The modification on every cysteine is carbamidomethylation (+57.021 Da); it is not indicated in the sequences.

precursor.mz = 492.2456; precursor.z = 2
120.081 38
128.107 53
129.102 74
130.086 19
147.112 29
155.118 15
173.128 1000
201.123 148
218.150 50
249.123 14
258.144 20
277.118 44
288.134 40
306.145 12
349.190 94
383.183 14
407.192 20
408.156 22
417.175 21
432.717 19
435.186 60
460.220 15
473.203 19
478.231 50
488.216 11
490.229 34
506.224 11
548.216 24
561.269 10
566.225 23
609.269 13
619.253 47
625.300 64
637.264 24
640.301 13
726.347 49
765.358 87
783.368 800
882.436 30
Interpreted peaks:
120.081: imm(F)
129.102: y_1-H2O
130.086: y_1-NH3
147.112: y_1
173.128: a_2
201.123: b_2
218.150: y_2
249.123: int(TF)
258.144: b_3
277.118: int(FE)
288.134: int(GTF-H2O)
306.145: int(GTF)
349.190: y_3
383.183: y_7-H2O^2
408.156: int(FEM)
432.717: y_8-H2O^2
435.186: int(GTFE)
460.220: y_4-H2O
478.231: y_4
625.300: y_5
726.347: y_6
765.358: y_7-H2O
783.368: y_7
882.436: y_8
Proposed peptide: TVGTFEMAK
How sure: confident
Close rivals: nothing close
Monoisotopic mass: 982.4794 Da
Mass error: -2.8 ppm
Share of listed intensity explained: 89%
Bond coverage: 8 of 8
Source protein: GMP reductase 2 (GMPR2, Q9P2T1)
Protein positions: 57-65

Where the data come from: Sample: Homo sapiens. The peptide ions were fragmented by HCD.